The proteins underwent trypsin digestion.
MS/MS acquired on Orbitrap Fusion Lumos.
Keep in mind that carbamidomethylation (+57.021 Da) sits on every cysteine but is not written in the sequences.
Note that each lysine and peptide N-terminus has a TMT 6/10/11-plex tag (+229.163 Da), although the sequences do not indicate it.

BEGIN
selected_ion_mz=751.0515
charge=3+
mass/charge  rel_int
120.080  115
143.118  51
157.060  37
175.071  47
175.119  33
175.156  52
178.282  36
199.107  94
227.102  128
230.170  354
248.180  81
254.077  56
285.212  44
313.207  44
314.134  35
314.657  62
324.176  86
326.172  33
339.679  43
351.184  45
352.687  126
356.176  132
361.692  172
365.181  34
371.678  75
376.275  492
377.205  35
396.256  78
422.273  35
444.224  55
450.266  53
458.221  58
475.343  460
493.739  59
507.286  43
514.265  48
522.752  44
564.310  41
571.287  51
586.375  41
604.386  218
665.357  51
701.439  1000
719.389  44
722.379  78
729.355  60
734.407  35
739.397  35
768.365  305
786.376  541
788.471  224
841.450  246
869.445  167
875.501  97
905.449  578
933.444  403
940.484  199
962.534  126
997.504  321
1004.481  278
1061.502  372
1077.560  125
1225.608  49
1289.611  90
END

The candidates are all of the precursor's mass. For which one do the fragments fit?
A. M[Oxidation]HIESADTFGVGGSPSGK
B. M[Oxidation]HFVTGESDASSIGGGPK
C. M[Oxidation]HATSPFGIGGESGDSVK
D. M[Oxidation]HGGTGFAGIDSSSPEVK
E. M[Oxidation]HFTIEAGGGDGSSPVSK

Selected: D, M[Oxidation]HGGTGFAGIDSSSPEVK. Matched b and y ions by option: 4 for A, 4 for B, 5 for C, 20 for D and 4 for E.

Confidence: fairly confident, 95%
Interpreted peaks: 120.08 = F immonium, 157.06 = int(SS-H2O), 175.07 = int(SS), 199.11 = int(PE-CO), 227.10 = int(PE), 230.17 = tag ion, 314.13 = int(SPE), 314.66 = b4^2, 326.17 = int(PEV), 356.18 = b5-H2O^2, 365.18 = b5^2, 376.28 = y1, 377.21 = b1, 450.27 = b2-CH4SO, 458.22 = b7-H2O^2, 475.34 = y2, 493.74 = b8-H2O^2, 507.29 = b3-CH4SO, 514.27 = b2, 564.31 = b4-CH4SO, 571.29 = b3, 586.38 = y3-H2O, 604.39 = y3, 665.36 = b5-CH4SO, 701.44 = y4, 722.38 = b6-CH4SO, 729.36 = b5, 768.37 = b6-H2O, 786.38 = b6, 788.47 = y5, 869.45 = y16^2, 875.50 = y6, 905.45 = a7, 933.44 = b7, 940.48 = b8-CH4SO, 962.53 = y7, 997.50 = b9-CH4SO, 1004.48 = b8, 1061.50 = b9, 1077.56 = y8, 1225.61 = b11-CH4SO, 1289.61 = b11